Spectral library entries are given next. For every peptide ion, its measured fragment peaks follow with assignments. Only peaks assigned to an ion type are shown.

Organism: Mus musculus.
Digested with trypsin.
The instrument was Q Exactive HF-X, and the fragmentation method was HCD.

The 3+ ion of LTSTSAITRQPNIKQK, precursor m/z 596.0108
129.1021	36	y1-H2O
130.0864	4	y1-NH3
147.1130	7	y1
161.0923	5	internal TS-CO
171.0762	5	internal TS-H2O
187.1440	42	a2
189.0868	4	internal TS
197.1284	16	b2-H2O
215.1387	31	b2
257.1608	11	y2-H2O
258.1439	16	y2-NH3
275.1706	12	y2
284.1601	6	b3-H2O
403.2665	10	y3
516.3502	4	y4
556.8278	7	y9²⁺
613.3700	10	y10²⁺
648.8928	21	y11²⁺
683.9006	4	y12-NH3²⁺
692.4045	17	y12²⁺
727.4410	7	y6
734.4162	4	y13-NH3²⁺
742.9307	25	y13²⁺
777.4394	9	y14-H2O²⁺
777.9295	13	y14-NH3²⁺
786.4459	100	y14²⁺
828.4579	7	y15-NH3²⁺
836.9694	46	y15²⁺
1270.6715	5	b12
ID confidence: firm

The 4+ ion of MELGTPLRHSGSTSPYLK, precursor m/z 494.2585
136.0758	44	imm. Y
147.1126	83	y1
233.0948	50	a2
260.1972	30	y2
261.0893	33	b2
515.2867	32	y14³⁺
520.3154	47	y4
607.3400	24	y5
615.0044	100	y17³⁺
721.8906	62	y13²⁺
724.3621	37	b7-H2O
800.9205	59	y15²⁺
ID confidence: firm

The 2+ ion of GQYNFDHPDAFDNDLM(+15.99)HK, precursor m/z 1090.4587
186.0865	18	b2
266.1613	17	y2-H2O
284.1710	35	y2
349.1499	7	b3
367.2056	11	y3-CH4SO
431.2023	12	y3
480.2880	11	y4-CH4SO
540.2036	6	internal YNFD
544.2933	17	y4
610.2551	10	b5
725.2800	7	b6
773.3605	16	y6
834.3530	35	a7
845.3160	12	b7-NH3
862.3453	66	b7
888.3763	6	y7
916.3851	7	y15²⁺
997.9020	7	y16²⁺
1017.3951	11	b17²⁺
1058.4604	100	p-CH4SO²⁺
1074.4281	17	b9
1081.4351	16	p-H2O²⁺
1081.9572	29	p-NH3²⁺
1106.4908	14	y9
1145.4530	9	b10
1254.5765	54	y11-CH4SO
1301.5511	8	y11-NH3
1318.5771	49	y11
1407.5505	20	b12
1455.6040	13	y12
1636.6433	24	b14
1896.7296	14	b16
ID confidence: firm

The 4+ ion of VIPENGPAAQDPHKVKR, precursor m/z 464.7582
175.1193	33	y1
185.1649	89	a2
213.1595	23	b2
303.2149	8	y2
315.1289	7	internal AQD
334.2207	27	y5²⁺
341.1451	12	internal PEN
382.7481	100	y6²⁺
398.1649	28	internal PENG
402.2825	14	y3
440.2616	9	y7²⁺
483.2206	15	internal PAAQD
495.7775	11	y8-NH3²⁺
504.2898	12	y8²⁺
530.3779	23	y4
539.8074	36	y9²⁺
548.6236	26	y15³⁺
575.3306	23	y10²⁺
623.8581	31	y11²⁺
652.3666	15	y12²⁺
700.8768	7	y13-NH3²⁺
709.3848	24	y13²⁺
764.4917	58	y6
764.8980	9	y14-H2O²⁺
773.9037	11	y14²⁺
879.5103	15	y7
1007.5660	10	y8
ID confidence: firm

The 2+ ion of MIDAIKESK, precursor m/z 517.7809
84.0448	7	imm. E-H2O
84.0814	77	imm. K-NH3
86.0970	28	imm. L/I
88.0397	6	imm. D
102.0552	5	imm. E
104.0532	13	imm. M
129.1023	100	y1-H2O
130.0865	13	y1-NH3
147.1129	21	y1
217.1371	57	a2
234.1446	6	y2
245.1315	6	b2
300.1552	4	internal IDA
442.2660	4	internal AIKE
452.2600	4	y8²⁺
491.2795	7	y4
675.3987	5	y6
790.4308	16	y7
ID confidence: firm